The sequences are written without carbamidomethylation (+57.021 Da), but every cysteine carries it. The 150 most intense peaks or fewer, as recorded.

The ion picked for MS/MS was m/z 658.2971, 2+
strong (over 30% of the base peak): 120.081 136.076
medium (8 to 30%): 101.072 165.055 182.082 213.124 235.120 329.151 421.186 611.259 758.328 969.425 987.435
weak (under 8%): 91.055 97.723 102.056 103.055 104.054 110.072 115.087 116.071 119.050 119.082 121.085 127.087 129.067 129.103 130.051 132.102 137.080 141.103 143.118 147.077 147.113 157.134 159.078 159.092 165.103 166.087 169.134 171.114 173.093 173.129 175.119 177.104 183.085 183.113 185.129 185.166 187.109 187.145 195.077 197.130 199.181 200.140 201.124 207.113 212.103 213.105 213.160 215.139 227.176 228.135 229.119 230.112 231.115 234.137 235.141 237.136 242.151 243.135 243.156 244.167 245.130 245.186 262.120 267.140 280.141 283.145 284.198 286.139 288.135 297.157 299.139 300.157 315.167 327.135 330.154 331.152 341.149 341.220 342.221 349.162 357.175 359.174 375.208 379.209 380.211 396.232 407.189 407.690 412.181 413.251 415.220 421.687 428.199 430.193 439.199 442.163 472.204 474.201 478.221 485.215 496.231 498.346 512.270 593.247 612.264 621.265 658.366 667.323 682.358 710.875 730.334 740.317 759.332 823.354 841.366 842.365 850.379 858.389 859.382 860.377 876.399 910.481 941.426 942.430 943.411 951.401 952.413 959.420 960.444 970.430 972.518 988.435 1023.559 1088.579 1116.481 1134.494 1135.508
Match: HPNFDFTQFY (secure, 99%)
Modified residues: none
Chemical formula: C64H78N14O17
Calculated mass: 1314.5669 Da
Cleavages seen: 8 of 9
Protein: Alanine--glyoxylate aminotransferase (NEMVEDRAFT_v1g170730, A7SHM7)
Protein positions: 357-366
Taxon: Nematostella vectensis
Observed mass: 1314.580 Da
Cleavage: one end was not made by the enzyme
Assigned peaks:
101.072  immonium Q
110.072  immonium H
120.081  immonium F
121.085  immonium F isotope
136.076  immonium Y
137.080  immonium Y isotope
182.082  y(1)
183.085  y(1) isotope
212.103  internal PN
213.105  internal PN isotope
230.112  internal TQ
235.120  b(2)
262.120  internal NF
329.151  y(2)
330.154  y(2) isotope
331.152  b(3)-H2O
349.162  b(3)
359.174  internal PNF
421.186  b(7)-H2O^2
421.687  b(7)-H2O^2 isotope
430.193  b(7)^2
439.199  y(3)-H2O
474.201  internal PNFD
478.221  b(4)-H2O
485.215  b(8)-H2O^2
496.231  b(4)
593.247  b(5)-H2O
611.259  b(5)
612.264  b(5) isotope
621.265  internal PNFDF
730.334  a(6)
740.317  b(6)-H2O
758.328  b(6)
759.332  b(6) isotope
841.366  b(7)-H2O
842.365  b(7)-H2O isotope
859.382  b(7)
969.425  b(8)-H2O
970.430  b(8)-H2O isotope
987.435  b(8)
988.435  b(8) isotope
1116.481  b(9)-H2O
1134.494  b(9)
1135.508  b(9) isotope

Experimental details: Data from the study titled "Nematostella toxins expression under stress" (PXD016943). The sample was obtained from Nematostella vectensis. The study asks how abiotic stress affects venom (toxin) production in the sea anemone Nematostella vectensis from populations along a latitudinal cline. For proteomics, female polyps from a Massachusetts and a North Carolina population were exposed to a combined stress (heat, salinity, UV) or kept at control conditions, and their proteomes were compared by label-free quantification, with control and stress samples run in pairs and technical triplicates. Recorded for this sample: material: whole polyps (3 females pooled); strain: North Carolina population; treatment: control (20 °C, normal conditions). Enzymatic digestion was performed using trypsin. Instrument: Q Exactive, HCD.